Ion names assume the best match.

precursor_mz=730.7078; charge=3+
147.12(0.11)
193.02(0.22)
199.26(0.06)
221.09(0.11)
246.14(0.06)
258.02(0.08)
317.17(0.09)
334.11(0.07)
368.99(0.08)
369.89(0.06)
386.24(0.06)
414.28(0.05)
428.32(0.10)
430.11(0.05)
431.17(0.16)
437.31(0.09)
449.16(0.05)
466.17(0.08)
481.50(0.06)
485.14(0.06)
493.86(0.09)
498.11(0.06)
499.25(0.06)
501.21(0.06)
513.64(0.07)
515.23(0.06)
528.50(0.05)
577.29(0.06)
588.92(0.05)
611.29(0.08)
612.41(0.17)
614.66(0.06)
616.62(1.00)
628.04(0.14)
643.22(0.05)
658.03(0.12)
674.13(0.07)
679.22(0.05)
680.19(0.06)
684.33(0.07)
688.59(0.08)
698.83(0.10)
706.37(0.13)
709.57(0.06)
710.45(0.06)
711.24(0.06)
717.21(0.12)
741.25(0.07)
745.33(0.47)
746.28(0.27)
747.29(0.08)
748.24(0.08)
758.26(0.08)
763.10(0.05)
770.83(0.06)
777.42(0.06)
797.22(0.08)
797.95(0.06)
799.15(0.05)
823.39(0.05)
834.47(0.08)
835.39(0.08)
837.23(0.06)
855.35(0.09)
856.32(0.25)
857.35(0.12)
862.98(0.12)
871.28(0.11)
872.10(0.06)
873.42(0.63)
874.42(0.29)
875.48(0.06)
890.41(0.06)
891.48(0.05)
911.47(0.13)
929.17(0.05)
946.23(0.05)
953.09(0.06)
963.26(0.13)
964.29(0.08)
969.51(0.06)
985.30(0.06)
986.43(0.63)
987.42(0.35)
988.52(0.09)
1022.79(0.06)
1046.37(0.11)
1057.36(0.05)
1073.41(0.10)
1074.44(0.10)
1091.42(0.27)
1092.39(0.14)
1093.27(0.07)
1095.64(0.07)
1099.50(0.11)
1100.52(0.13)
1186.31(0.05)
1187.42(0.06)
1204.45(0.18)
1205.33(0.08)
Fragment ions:
  986.43 y9
  873.42 y8
  745.33 y7
  987.42 y9 M+1
  874.42 y8 M+1
  1091.42 b10
  746.28 y7 M+1
  856.32 y8-17
  193.02 a2
  1204.45 b11
  431.17 y4
  1092.39 b10 M+1
  963.26 b9
  857.35 y8-17 M+1
  221.09 b2
  1099.50 y10
  871.28 y16^2 or b16-18^2
  147.12 y1
  1073.41 b10-18
  437.31 y8^2
  855.35 y8-18
  493.86 y9^2
  317.17 y3
  964.29 b9 M+1
  1205.33 b11 M+1
  334.11 b3
  577.29 b5
  1187.42 b11-17
  246.14 y2
  449.16 b4
Best candidate: GYIDQEGAEQIIQSNLNAVK [near certain, 99%]
Mods: none; Chemical formula: C94H152N26O34; Calculated monoisotopic mass: 2189.0964 Da; Precursor error: +2.3 ppm; Intensity explained: 48%; Source protein: Glutaconyl-CoA decarboxylase subunit alpha (gcdA, D6GTN3); Protein positions: 229-248; Protein's organism: Filifactor alocis; Neutral mass: 2189.102 Da

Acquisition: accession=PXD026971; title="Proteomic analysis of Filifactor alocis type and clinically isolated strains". The origin of the sample is Filifactor alocis. Experimental condition: material: cells; medium: fastidious anaerobe agar; time: 3 days; extract: tryptic digest (PreOmics iST). Proteins were subjected to digestion with trypsin. MS instrument: Orbitrap Fusion | fragmentation: HCD. Fragment m/z values are accurate only to about 0.5.